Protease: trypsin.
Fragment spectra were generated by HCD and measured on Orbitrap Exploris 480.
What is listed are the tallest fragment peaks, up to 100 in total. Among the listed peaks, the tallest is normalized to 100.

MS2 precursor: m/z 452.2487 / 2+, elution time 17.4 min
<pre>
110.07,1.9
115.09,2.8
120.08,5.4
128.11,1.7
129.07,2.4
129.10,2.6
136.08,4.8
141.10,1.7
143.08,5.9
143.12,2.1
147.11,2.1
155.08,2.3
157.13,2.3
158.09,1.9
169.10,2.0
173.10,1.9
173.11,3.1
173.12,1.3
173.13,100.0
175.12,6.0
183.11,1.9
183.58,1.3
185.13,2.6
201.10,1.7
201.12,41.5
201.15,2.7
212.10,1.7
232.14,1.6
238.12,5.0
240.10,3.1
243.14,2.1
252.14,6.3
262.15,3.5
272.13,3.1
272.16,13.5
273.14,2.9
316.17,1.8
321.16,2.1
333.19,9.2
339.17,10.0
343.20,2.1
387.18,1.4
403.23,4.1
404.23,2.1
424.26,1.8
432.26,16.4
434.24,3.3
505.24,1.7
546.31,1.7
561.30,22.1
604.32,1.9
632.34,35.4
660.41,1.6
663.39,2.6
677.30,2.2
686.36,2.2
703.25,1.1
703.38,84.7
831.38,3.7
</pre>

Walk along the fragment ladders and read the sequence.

The precursor is at m/z 452.2487, its charge is 2+, and its neutral mass is 902.483 Da.

y series, read from the C-terminus, starting from water plus a proton (19.018):
y1 175.12: +156.10 = R
y2 262.15: +87.03 = S
y3 333.19: +71.04 = A
y4 432.26: +99.07 = V
y5 561.30: +129.04 = E
y6 632.34: +71.04 = A
y7 703.38: +71.04 = A
From the end of the y ladder to the whole peptide (MH+): 200.11 = a gap, perhaps L/I + S, or T + V

b series, reading in from the N-terminus, initial value a proton (1.007):
b2 201.12: +200.11 = a gap, perhaps L/I + S, or T + V
b3 272.16: +71.04 = A
b4 343.20: +71.04 = A

These steps get as far as (200.11 Da)AAEVASR, leaving the gaps open.

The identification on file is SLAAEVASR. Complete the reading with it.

The gap of 200.11 is SL, calculated 200.116.
Total: 902.482 Da calculated, 902.483 Da from the precursor.

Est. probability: 99%
Assignments:
175.12 → y1 +R
262.15 → y2 +S
333.19 → y3 +A
432.26 → y4 +V
561.30 → y5 +E
632.34 → y6 +A
703.38 → y7 +A
201.12 → b2 +SL
272.16 → b3 +A
343.20 → b4 +A
158.09 → y1-NH3
183.11 → b2-H2O
173.13 → a2
115.09 → int(AA-CO)
143.08 → int(AA)
157.13 → int(LA-CO)
185.13 → int(LA)
272.13 → int(AAE)